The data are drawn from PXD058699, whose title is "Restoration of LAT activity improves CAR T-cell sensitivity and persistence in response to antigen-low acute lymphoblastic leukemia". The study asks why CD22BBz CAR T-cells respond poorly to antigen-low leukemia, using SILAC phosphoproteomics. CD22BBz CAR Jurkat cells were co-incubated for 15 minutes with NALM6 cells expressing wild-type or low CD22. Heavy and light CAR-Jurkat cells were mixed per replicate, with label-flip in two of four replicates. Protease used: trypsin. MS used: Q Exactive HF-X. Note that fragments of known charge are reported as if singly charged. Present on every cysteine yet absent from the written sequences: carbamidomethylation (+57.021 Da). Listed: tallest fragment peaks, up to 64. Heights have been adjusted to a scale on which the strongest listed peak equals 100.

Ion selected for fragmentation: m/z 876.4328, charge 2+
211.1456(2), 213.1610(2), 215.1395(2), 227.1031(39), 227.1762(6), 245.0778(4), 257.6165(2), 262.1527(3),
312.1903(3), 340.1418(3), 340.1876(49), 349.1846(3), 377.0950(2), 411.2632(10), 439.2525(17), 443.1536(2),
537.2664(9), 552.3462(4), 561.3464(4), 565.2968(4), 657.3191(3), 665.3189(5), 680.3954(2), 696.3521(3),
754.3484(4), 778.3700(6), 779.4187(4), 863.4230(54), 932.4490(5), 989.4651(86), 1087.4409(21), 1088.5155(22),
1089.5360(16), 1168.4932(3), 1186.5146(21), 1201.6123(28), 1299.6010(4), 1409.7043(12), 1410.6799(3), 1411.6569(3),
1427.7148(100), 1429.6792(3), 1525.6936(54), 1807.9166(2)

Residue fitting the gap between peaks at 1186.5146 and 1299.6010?
Here the gap is 113.0864, a match for leucine or isoleucine (L/I) with its residue mass of 113.0841.

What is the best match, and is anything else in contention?
#1 IIPELVGS[Phospho]PTQSTSSR [99%]

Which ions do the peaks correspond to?
211.15 IP internal; 213.16 LV internal; 227.10 PE internal; 227.18 b2; 262.15 y2; 340.19 IPE internal; 349.18 y3; 537.27 y5; 665.32 y6; 754.35 y14-H2O++; 863.42 y8; 932.45 y9-H3PO4; 989.47 y10-H3PO4; 1087.44 y10; 1168.49 y11-H2O; 1186.51 y11; 1201.61 y12-H3PO4; 1299.60 y12; 1427.71 y14-H3PO4; 1525.69 y14

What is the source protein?
Bromodomain and WD repeat-containing protein 1 (BRWD1, Q9NSI6), residues 1468 to 1483.

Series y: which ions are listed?
y2, y3, y5, y6, y8, y10, y11, y12 and y14.

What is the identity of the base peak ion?
The peak at m/z 1427.7148 is the ion y14-H3PO4, which here means the last 14 residues (PELVGSPTQSTSSR), charge 1+ after loss of phosphoric acid.